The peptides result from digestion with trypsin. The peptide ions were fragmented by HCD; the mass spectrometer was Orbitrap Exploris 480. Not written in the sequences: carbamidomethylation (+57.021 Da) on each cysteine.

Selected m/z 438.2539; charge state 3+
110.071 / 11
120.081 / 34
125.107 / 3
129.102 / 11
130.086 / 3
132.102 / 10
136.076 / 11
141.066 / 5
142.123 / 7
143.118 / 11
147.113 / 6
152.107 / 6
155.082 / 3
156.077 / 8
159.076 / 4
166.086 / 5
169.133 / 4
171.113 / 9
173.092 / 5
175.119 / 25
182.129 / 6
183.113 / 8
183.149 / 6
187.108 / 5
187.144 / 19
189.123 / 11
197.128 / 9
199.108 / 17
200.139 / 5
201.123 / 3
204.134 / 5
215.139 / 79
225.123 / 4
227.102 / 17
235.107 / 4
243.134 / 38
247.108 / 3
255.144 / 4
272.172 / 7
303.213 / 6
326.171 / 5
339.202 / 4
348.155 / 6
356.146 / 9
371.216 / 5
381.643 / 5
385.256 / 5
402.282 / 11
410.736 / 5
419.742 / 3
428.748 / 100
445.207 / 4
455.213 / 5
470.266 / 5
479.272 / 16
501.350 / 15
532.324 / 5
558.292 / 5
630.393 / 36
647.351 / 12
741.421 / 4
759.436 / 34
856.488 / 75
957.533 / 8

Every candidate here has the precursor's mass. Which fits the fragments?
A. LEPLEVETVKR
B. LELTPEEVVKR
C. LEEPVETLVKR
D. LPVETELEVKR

B = LELTPEEVVKR.

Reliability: near certain
Fragment annotation: 428.75 -> y(7)^2, 215.14 -> a(2), 856.49 -> y(7), 243.13 -> b(2), 630.39 -> y(5), 759.44 -> y(6), 175.12 -> y(1), 227.10 -> internal-PE, 199.11 -> internal-TP, 479.27 -> y(8)^2, 501.35 -> y(4), 402.28 -> y(3), 171.11 -> internal-TP-CO, 356.15 -> internal-PEE, 957.53 -> y(8), 303.21 -> y(2), 385.26 -> y(3)-NH3, 371.22 -> y(6)-H2O^2, 455.21 -> internal-PEEV, 470.27 -> y(8)-H2O^2, 225.12 -> b(2)-H2O, 741.42 -> y(6)-H2O, 419.74 -> y(7)-H2O^2